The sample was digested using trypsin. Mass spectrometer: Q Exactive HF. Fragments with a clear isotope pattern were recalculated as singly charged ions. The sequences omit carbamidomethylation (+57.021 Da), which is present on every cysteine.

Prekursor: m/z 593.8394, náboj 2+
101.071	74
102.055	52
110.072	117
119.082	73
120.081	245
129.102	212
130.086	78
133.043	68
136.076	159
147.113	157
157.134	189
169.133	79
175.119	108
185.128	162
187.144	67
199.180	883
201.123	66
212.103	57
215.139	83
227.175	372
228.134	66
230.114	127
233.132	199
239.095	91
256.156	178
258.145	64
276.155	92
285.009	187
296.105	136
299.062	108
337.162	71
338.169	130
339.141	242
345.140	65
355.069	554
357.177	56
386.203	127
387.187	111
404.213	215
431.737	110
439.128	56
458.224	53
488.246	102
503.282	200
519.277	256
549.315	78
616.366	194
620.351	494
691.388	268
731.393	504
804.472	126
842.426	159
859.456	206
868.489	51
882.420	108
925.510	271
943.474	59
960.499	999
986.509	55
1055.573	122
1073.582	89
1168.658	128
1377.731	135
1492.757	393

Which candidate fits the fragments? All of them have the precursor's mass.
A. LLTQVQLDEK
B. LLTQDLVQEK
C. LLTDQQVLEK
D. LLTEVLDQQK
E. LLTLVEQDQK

LLTQDLVQEK, choice B.

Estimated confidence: highly likely, 90%
Not ruled out: LITQDLVQEK [less likely, 5%]
Fragment ions (best match): 101.071 (imm Q); 102.055 (imm E); 129.102 (y1-H2O); 130.086 (y1-NH3); 147.113 (y1); 187.144 (int LT-CO); 199.180 (a2); 212.103 (int TQ-H2O); 215.139 (int LT); 227.175 (b2); 228.134 (int VQ); 230.114 (int TQ); 258.145 (y2-H2O); 276.155 (y2); 345.140 (int TQD); 357.177 (int QDL); 386.203 (y3-H2O); 387.187 (y3-NH3); 404.213 (y3); 458.224 (int LTQD); 503.282 (y4); 616.366 (y5); 731.393 (y6); 842.426 (y7-NH3); 859.456 (y7); 943.474 (y8-NH3); 960.499 (y8); 1055.573 (y9-H2O); 1073.582 (y9)